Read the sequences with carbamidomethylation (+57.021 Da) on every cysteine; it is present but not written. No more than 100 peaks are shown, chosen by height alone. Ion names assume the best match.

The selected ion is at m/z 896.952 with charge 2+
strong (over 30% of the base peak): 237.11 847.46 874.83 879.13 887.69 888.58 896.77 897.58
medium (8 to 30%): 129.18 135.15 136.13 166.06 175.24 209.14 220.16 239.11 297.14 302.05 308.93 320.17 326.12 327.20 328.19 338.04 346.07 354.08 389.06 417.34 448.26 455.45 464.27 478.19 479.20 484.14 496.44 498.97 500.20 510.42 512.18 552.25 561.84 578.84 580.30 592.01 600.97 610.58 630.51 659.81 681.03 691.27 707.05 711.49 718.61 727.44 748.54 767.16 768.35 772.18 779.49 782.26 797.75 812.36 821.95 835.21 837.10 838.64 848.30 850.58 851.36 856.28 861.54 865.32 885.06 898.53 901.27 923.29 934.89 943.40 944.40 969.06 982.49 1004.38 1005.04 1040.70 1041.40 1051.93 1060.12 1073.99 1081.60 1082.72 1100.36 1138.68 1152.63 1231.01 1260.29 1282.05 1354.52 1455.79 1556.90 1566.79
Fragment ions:
812.36  y(7)
1354.52  y(13)
1556.90  y(15)
847.46  y(16)^2
237.11  b(2)
478.19  b(5)-H2O
338.04  y(2) or b(3)
887.69  parent-H2O^2
Leading candidate: VHTTGGSLDLANAFAYR
Assignment confidence: near certain
Lower-ranked matches: none close
Chemical formula: C79H121N23O25 | Matched intensity: 15% | Backbone bonds with an ion: 4 of 16 | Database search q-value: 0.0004 | Measured neutral mass: 1791.889 Da

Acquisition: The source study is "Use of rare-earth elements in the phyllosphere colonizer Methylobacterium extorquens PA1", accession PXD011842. The origin of the sample is Methylorubrum extorquens PA1. Recorded for this sample: strain: PA1; material: bacterial cells; setting: in planta (Arabidopsis thaliana phyllosphere). For digestion, trypsin was used. The peptide ions were fragmented by HCD; the mass spectrometer was Orbitrap Fusion. Fragment tolerance: 0.5 m/z.